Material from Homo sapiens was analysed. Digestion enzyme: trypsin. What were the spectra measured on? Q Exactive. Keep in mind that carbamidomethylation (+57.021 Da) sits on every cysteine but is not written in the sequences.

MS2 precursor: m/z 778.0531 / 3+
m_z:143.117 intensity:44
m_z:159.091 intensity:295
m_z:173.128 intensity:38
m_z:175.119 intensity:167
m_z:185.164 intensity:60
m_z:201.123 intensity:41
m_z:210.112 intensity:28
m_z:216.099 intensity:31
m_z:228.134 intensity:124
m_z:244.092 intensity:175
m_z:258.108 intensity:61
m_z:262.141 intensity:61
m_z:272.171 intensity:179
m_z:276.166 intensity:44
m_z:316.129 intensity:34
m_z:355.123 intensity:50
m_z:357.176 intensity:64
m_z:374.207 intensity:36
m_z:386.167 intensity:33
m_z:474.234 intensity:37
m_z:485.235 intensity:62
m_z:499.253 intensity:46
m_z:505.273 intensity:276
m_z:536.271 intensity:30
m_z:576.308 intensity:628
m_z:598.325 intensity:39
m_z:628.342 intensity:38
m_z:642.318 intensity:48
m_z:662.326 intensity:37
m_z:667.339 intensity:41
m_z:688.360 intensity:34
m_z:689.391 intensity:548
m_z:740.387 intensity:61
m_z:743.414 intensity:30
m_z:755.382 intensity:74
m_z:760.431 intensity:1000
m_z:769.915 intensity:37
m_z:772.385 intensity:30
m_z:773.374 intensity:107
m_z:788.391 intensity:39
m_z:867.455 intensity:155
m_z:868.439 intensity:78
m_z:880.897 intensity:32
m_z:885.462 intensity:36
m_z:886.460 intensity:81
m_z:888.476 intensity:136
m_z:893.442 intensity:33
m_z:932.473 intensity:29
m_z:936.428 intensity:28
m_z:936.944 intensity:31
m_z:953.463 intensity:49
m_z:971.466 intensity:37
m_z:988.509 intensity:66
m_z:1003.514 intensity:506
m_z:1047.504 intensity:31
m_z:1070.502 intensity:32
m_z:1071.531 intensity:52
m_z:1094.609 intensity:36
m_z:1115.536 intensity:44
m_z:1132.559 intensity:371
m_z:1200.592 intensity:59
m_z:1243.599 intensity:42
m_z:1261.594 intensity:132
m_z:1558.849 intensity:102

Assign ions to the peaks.
y1 = 175.119 | y2 = 276.166 | y4 = 505.273 | y5 = 576.308 | y6 = 689.391 | y7 = 760.431 | y8 = 888.476 | y9 = 1003.514 | y10 = 1132.559 | y11 = 1261.594 | b2 = 228.134 | b3 = 357.176 | b4 = 485.235 | b5 = 598.325 | b7 = 772.385 | b8 = 885.462 | b9 = 1071.531 | b10 = 1200.592 | y7-17 = 743.414 | y10-17 = 1115.536 | y11-18 = 1243.599 | b6-18 = 667.339 | b8-18 = 867.455 | b8-17 = 868.439 | LS-28 internal = 173.128 | LS internal = 201.123 | N[+0.9840]Q-28 internal = 216.099 | N[+0.9840]Q internal = 244.092 | QE internal = 258.108 | WE internal = 316.129 | QEQ internal = 386.167 | SSLW internal = 474.234 | QEQL internal = 499.253 | imm. W = 159.091

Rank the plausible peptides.
1. VQEQLSSLWEEN[+0.9840]QALATQTR [0.98]

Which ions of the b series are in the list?
b2, b3, b4, b5, b7, b8, b9 and b10.

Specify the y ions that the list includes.
y1, y2, y4, y5, y6, y7, y8, y9, y10 and y11.

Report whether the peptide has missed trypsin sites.
Missed sites: 0.